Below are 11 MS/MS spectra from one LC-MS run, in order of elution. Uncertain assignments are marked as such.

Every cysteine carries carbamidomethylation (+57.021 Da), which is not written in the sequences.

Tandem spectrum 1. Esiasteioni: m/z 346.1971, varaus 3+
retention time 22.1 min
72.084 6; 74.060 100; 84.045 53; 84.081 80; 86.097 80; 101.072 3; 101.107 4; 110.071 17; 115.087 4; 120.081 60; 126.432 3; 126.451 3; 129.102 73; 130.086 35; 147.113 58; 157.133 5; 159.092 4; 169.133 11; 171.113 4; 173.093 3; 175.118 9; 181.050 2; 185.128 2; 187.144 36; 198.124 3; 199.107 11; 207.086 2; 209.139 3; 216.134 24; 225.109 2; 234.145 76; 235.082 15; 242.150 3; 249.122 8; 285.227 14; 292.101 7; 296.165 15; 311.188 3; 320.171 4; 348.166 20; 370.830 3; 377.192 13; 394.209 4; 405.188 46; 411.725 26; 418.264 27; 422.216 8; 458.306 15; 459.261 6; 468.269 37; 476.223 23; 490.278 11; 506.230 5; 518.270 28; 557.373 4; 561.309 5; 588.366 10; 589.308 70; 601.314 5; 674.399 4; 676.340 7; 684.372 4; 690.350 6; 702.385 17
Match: TLN[Ammonia-loss]HGIALSK
Conf.: favoured
Annotation: y1++ at 74.060; Imm-K-NH3 at 84.081; Imm-L/I at 86.097; Imm-K at 101.107; Imm-H at 110.071; y1-H2O at 129.102; y1-NH3 at 130.086; y1 at 147.113; int(IA-CO) at 157.133; int(GI) at 171.113; int(IA) at 185.128; a2 at 187.144; int(N[Ammonia-loss]H-CO) at 207.086; y2-H2O at 216.134; b4++ at 225.109; y2 at 234.145; int(N[Ammonia-loss]H) at 235.082; int(GIA) at 242.150; int(N[Ammonia-loss]HG) at 292.101; int(LN[Ammonia-loss]H) at 348.166; int(LN[Ammonia-loss]HG) at 405.188; y8++ at 411.725; y4 at 418.264; y9-H2O++ at 459.261; y9++ at 468.269; b5 at 506.230; y6 at 588.366; b6-H2O at 601.314; b7 at 690.350

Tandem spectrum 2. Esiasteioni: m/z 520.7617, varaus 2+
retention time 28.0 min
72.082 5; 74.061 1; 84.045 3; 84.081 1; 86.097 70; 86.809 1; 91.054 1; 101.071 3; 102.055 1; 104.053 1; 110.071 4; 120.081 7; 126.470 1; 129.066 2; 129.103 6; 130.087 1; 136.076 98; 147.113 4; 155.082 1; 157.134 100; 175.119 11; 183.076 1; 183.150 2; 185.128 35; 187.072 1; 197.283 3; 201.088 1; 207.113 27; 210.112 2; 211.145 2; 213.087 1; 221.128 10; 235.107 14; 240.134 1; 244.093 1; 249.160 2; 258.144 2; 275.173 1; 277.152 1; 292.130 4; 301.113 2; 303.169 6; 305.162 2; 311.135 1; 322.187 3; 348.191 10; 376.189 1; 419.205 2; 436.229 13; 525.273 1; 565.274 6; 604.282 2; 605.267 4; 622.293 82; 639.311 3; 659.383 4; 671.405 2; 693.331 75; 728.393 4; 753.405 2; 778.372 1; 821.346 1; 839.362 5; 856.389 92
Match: AIYAGENFR
Conf.: secure
Cleavages seen: 7 of 8
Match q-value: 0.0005
From protein: Enolase (SMACR_00379, A0A8S8ZQ61)
Termini: one end was not made by the enzyme
Annotation: Imm-E-H2O at 84.045; Imm-L/I at 86.097; int(AG-CO) at 101.071; Imm-E at 102.055; Imm-F at 120.081; int(AG) at 129.066; Imm-Y at 136.076; a2 at 157.134; y1 at 175.119; b2 at 185.128; int(GE) at 187.072; int(YA-CO) at 207.113; int(YA) at 235.107; int(EN) at 244.093; int(YAG) at 292.130; int(GEN) at 301.113; y2-NH3 at 305.162; y2 at 322.187; b3 at 348.191; y3-NH3 at 419.205; y3 at 436.229; y4 at 565.274; y5-H2O at 604.282; y5-NH3 at 605.267; y5 at 622.293; y6 at 693.331; y7-NH3 at 839.362; y7 at 856.389

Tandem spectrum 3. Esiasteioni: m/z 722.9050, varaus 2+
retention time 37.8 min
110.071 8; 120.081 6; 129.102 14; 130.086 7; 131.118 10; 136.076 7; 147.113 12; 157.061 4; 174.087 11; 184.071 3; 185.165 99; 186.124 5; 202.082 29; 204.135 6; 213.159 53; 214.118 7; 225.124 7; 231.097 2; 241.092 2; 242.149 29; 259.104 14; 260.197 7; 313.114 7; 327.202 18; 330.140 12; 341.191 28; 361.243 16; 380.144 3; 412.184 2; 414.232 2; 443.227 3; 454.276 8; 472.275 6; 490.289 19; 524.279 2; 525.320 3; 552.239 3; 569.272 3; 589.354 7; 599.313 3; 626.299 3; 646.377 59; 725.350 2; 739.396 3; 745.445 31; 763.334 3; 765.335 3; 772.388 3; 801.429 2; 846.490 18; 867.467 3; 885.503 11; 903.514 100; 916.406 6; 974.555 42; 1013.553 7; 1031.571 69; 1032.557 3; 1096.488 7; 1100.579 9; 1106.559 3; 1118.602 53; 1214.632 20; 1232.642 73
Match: LVNSGAGTVGVETLK
Conf.: secure
Cleavages seen: 13 of 14
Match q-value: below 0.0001
From protein: NEDD8-activating enzyme E1 regulatory subunit (SMACR_03792, A0A8S9A5Z7)
Termini: one end was not made by the enzyme
Annotation: y1-H2O at 129.102; y1-NH3 at 130.086; y1 at 147.113; int(NS-CO) at 174.087; int(NS-H2O) at 184.071; a2 at 185.165; int(VN-CO) at 186.124; int(NS) at 202.082; b2 at 213.159; int(VN) at 214.118; int(ET) at 231.097; int(NSG-H2O) at 241.092; int(NSG) at 259.104; y2 at 260.197; b3 at 327.202; int(NSGA) at 330.140; y3 at 361.243; b4 at 414.232; y4-H2O at 472.275; y4 at 490.289; b6-H2O at 524.279; y5 at 589.354; b7 at 599.313; y6 at 646.377; y7 at 745.445; y8 at 846.490; y9-H2O at 885.503; y9 at 903.514; y10 at 974.555; y11-H2O at 1013.553; y11 at 1031.571; y12 at 1118.602; y13-H2O at 1214.632; y13 at 1232.642

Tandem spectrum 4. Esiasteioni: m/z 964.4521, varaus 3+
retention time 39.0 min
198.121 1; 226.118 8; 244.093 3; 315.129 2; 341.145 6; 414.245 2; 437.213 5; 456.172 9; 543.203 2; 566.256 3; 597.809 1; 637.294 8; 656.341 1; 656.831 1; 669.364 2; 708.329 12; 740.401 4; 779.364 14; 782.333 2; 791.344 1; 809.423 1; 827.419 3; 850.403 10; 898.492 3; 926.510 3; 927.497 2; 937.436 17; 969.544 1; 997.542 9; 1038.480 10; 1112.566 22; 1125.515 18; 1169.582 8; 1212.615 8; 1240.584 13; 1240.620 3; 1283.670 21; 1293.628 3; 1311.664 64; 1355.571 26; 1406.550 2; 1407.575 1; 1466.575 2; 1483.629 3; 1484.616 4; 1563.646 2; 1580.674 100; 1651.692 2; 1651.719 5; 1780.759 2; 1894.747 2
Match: [Carbamyl]-SKRPSAASVANGAAPQDDSTSAAAAEFDR
Conf.: favoured
Could also be: SK[Carbamyl]RPSAASVANGAAPQDDSTSAAAAEFDR, outside chance
The doubt is over which residue is modified.
Annotation under the best match: int(PQ) at 226.118; int(QD) at 244.093; int(PQD) at 341.145; y3 at 437.213; int(PQDD) at 456.172; int(PQDDS) at 543.203; y4 at 566.256; y5 at 637.294; b14++ at 656.341; y6 at 708.329; y7 at 779.364; y15-NH3++ at 782.333; y8 at 850.403; b9 at 927.497; y9 at 937.436; y10 at 1038.480; b11 at 1112.566; y11 at 1125.515; b13 at 1240.620; a14 at 1283.670; b14 at 1311.664; y13 at 1355.571; y14 at 1483.629; y15-NH3 at 1563.646; y15 at 1580.674; y16 at 1651.719

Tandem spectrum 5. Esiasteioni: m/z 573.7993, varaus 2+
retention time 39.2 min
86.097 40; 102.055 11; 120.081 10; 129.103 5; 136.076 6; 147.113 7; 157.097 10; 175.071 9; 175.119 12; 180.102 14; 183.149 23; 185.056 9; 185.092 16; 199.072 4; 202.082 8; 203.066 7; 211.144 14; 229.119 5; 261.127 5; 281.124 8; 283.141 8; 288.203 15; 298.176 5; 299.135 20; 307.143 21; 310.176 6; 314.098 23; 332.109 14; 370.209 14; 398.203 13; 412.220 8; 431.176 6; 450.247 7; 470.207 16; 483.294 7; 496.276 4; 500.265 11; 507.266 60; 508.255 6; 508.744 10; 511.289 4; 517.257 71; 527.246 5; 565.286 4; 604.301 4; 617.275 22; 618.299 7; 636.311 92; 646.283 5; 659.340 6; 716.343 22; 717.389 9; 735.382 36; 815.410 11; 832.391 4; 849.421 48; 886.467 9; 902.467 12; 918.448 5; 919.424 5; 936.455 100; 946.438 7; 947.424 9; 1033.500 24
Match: LPSNVEGGAFR
Conf.: secure
Cleavages seen: 8 of 10
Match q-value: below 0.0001
From protein: 60S ribosomal protein L13 (SMACR_12601, A0A8S8ZXY5)
Termini: one end was not made by the enzyme
Annotation: Imm-L/I at 86.097; Imm-E at 102.055; Imm-F at 120.081; int(PS-CO) at 157.097; y1 at 175.119; a2 at 183.149; int(PS) at 185.092; int(SN) at 202.082; b2 at 211.144; int(VE) at 229.119; int(PSN-H2O) at 281.124; b3 at 298.176; int(PSN) at 299.135; int(PSNV) at 398.203; b4 at 412.220; y4 at 450.247; a5 at 483.294; y5 at 507.266; y10-H2O++ at 508.255; y10-NH3++ at 508.744; b5 at 511.289; y10++ at 517.257; int(PSNVE) at 527.246; precursor-NH3++ at 565.286; y6-H2O at 618.299; y6 at 636.311; y7 at 735.382; y8-NH3 at 832.391; y8 at 849.421; y9-H2O at 918.448; y9-NH3 at 919.424; y9 at 936.455; y10 at 1033.500

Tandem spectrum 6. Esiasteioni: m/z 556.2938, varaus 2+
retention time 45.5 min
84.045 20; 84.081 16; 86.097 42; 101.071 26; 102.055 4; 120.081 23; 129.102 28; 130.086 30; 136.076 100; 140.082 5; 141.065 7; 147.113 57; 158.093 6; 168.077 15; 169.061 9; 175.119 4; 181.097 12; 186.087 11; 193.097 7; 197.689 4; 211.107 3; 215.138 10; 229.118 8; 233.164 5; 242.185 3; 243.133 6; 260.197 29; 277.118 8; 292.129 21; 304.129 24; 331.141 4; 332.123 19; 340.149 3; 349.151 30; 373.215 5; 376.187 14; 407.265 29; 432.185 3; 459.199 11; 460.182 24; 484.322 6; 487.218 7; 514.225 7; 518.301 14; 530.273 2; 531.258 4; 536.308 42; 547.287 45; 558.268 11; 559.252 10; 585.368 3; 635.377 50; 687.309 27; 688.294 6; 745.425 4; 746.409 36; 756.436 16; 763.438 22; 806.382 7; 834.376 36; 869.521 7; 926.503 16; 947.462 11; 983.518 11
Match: QGYQVEFLK
Conf.: secure
Cleavages seen: 8 of 8
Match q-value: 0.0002
From protein: 2-oxoglutarate reductase (SMACR_04507, A0A8S8ZX46)
Termini: one end was not made by the enzyme
Annotation: Imm-E-H2O at 84.045; Imm-K-NH3 at 84.081; Imm-L/I at 86.097; a1 at 101.071; Imm-E at 102.055; Imm-F at 120.081; y1-H2O at 129.102; y1-NH3 at 130.086; Imm-Y at 136.076; y1 at 147.113; a2 at 158.093; b2-H2O at 168.077; b2-NH3 at 169.061; b2 at 186.087; int(VE-H2O) at 211.107; int(VE) at 229.118; y2-H2O at 242.185; y2 at 260.197; int(EF) at 277.118; int(YQ) at 292.129; b3-H2O at 331.141; b3-NH3 at 332.123; b3 at 349.151; y6-H2O++ at 373.215; int(VEF) at 376.187; y3 at 407.265; b4-H2O at 459.199; b4-NH3 at 460.182; y4-H2O at 518.301; y4 at 536.308; precursor-H2O++ at 547.287; b5-H2O at 558.268; b5-NH3 at 559.252; y5 at 635.377; b6-H2O at 687.309; b6-NH3 at 688.294; y6-H2O at 745.425; y6-NH3 at 746.409; y6 at 763.438; b7-H2O at 834.376; y7 at 926.503; b8-H2O at 947.462; y8 at 983.518

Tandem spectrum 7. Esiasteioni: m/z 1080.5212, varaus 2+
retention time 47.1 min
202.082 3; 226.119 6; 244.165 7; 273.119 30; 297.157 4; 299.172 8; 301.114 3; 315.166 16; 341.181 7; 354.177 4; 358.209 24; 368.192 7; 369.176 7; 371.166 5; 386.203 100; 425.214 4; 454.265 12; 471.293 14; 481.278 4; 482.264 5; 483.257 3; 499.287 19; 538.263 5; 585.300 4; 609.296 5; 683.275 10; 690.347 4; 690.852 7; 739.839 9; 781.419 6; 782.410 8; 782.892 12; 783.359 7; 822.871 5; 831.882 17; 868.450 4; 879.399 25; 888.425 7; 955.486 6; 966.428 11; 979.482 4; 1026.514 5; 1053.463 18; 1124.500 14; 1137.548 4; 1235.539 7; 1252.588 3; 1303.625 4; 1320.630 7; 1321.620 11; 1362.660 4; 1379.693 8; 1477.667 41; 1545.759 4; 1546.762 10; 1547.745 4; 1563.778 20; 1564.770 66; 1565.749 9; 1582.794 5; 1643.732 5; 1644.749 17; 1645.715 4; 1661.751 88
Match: ISNAIPSPQQASSPVGSQS[Phospho]PK
Conf.: probable
Could also be: ISNAIPSPQQASSPVGS[Phospho]QSPK, outside chance
The doubt is over which residue is modified.
Cleavages seen: 10 of 20
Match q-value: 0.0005
From protein: phosphoserine phosphatase (SMACR_05447, A0A8S8ZJR3)
Annotation under the best match: int(SN) at 202.082; int(PQ) at 226.119; y2 at 244.165; int(SNA) at 273.119; b3-H2O at 297.157; int(NAI) at 299.172; b3 at 315.166; int(SPVG) at 341.181; int(PQQ) at 354.177; a4 at 358.209; b4-H2O at 368.192; b4-NH3 at 369.176; b4 at 386.203; int(PQQA) at 425.214; a5 at 471.293; b5-H2O at 481.278; b5-NH3 at 482.264; b5 at 499.287; int(PSPQQ) at 538.263; y6-H3PO4 at 585.300; int(PSPQQA) at 609.296; y6 at 683.275; y14-H3PO4++ at 690.347; y8-H3PO4 at 781.419; y16-NH3++ at 822.871; y9-H3PO4 at 868.450; y8 at 879.399; y10-H3PO4 at 955.486; y9 at 966.428; y11-H3PO4 at 1026.514; y10 at 1053.463; y11 at 1124.500; y12-NH3 at 1235.539; y14-H3PO4 at 1379.693; y14 at 1477.667; y16-H3PO4 at 1563.778; y16-H2O at 1643.732; y16 at 1661.751

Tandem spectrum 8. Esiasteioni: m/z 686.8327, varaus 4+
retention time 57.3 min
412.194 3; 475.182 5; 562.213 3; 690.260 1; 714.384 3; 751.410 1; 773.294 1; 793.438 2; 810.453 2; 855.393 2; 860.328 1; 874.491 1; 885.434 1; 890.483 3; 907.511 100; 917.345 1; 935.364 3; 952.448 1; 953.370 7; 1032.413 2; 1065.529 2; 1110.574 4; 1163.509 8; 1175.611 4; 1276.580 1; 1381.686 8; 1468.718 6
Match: DRAS[Phospho]PTTSGPLISPFDDPPPRPTSR
Conf.: favoured
Annotation: b4-H3PO4 at 412.194; int(PFDD) at 475.182; b6-H2O at 690.260; y7-NH3 at 793.438; y7 at 810.453; b9-H3PO4 at 855.393; y8-NH3 at 890.483; y8 at 907.511; b9-H2O at 935.364; b10-H3PO4 at 952.448; b9 at 953.370; b10-H2O at 1032.413; b11-H3PO4 at 1065.529; b11 at 1163.509; y12 at 1381.686; y13 at 1468.718

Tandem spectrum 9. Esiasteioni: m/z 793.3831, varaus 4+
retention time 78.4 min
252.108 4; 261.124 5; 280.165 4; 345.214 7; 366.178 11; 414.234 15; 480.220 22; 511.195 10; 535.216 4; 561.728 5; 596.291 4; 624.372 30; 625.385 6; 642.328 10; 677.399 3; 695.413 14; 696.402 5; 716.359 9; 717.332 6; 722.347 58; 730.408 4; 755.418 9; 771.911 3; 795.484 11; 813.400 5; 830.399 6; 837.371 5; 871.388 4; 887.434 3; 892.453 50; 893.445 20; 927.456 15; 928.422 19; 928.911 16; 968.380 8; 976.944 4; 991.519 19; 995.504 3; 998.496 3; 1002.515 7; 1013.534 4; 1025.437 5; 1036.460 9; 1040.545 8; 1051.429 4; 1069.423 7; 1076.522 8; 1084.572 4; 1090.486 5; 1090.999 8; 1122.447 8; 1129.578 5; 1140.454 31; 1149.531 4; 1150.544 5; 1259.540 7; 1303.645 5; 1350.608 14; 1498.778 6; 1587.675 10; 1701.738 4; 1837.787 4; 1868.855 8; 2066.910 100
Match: DLHNPM[Oxidation]EDTAPIKFDDPNLVVAPLS[Phospho]PTK
Conf.: probable
Cleavages seen: 13 of 27
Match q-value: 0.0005
From protein: Uncharacterized protein (SMACR_06020, A0A8S8ZFK3)
Annotation: int(HN) at 252.108; y3 at 345.214; b3 at 366.178; y4-H3PO4 at 414.234; b4 at 480.220; b9++ at 535.216; b10-H2O++ at 561.728; y6-H3PO4 at 624.372; y7-H3PO4 at 695.413; int(PIKFDD) at 716.359; y6 at 722.347; y8 at 892.453; b16++ at 928.422; b8 at 968.380; b17++ at 976.944; y9 at 991.519; b18-NH3++ at 1025.437; b9-H2O at 1051.429; b9 at 1069.423; b19++ at 1090.486; b10-H2O at 1122.447; b10 at 1140.454; b12 at 1350.608; b16-H2O at 1837.787; b18 at 2066.910

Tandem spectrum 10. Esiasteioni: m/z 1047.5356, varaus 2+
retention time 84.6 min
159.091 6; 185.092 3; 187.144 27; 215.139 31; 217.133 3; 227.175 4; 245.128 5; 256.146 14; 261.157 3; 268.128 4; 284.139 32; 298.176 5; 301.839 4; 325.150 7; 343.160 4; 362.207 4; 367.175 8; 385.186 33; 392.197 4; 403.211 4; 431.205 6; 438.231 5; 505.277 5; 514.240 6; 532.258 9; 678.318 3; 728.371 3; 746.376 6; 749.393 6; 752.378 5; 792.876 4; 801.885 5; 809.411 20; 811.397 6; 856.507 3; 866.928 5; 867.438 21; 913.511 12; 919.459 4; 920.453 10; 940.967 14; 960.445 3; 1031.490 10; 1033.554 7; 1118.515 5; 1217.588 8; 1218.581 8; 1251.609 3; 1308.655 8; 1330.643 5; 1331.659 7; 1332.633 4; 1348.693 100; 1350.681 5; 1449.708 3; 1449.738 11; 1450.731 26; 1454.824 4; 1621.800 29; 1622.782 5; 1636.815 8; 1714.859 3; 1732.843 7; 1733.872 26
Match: TIFPWTPSNLQGPEHASVL
Conf.: probable
Cleavages seen: 6 of 18
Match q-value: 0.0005
From protein: Uncharacterized protein (SMACR_07028, A0A8S8ZYH4)
Termini: one end was not made by the enzyme
Annotation: Imm-W at 159.091; a2 at 187.144; b2 at 215.139; b3 at 362.207; int(PWT-H2O) at 367.175; int(PWT) at 385.186; int(FPW) at 431.205; b6-H2O at 728.371; b6 at 746.376; y8 at 809.411; y16++ at 866.928; y9-H2O at 919.459; y9-NH3 at 920.453; y12 at 1251.609; y13-NH3 at 1331.659; y13 at 1348.693; y14 at 1449.738; y16-H2O at 1714.859; y16 at 1732.843

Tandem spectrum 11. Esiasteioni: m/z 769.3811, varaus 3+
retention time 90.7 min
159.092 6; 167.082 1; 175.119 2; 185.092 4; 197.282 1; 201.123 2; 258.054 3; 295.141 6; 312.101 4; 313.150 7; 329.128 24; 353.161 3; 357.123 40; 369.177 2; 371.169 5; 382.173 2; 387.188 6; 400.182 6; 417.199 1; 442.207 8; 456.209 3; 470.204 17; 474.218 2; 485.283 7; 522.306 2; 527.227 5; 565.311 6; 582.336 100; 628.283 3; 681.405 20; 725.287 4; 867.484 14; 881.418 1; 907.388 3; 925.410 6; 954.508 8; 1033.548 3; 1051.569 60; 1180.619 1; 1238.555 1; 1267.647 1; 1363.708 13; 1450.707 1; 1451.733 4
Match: CN[Ammonia-loss]VIGTDISPSQPSWVPPNVR
Conf.: favoured
Annotation: Imm-W at 159.092; int(SP-H2O) at 167.082; y1 at 175.119; int(SP) at 185.092; int(IS) at 201.123; b2 at 258.054; int(PSQ-H2O) at 295.141; int(PSQ) at 313.150; a3 at 329.128; int(PSW-H2O) at 353.161; b3 at 357.123; int(PSW) at 371.169; int(IGTD) at 387.188; int(SPSQ) at 400.182; int(TDIS) at 417.199; b4 at 470.204; y4 at 485.283; b5 at 527.227; y5-NH3 at 565.311; y5 at 582.336; y6 at 681.405; b7-H2O at 725.287; y7 at 867.484; b9-H2O at 925.410; y8 at 954.508; y9 at 1051.569; y12 at 1363.708

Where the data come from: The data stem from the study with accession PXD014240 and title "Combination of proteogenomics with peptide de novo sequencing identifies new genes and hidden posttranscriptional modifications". The sample was taken from Sordaria macrospora. Protease used: trypsin.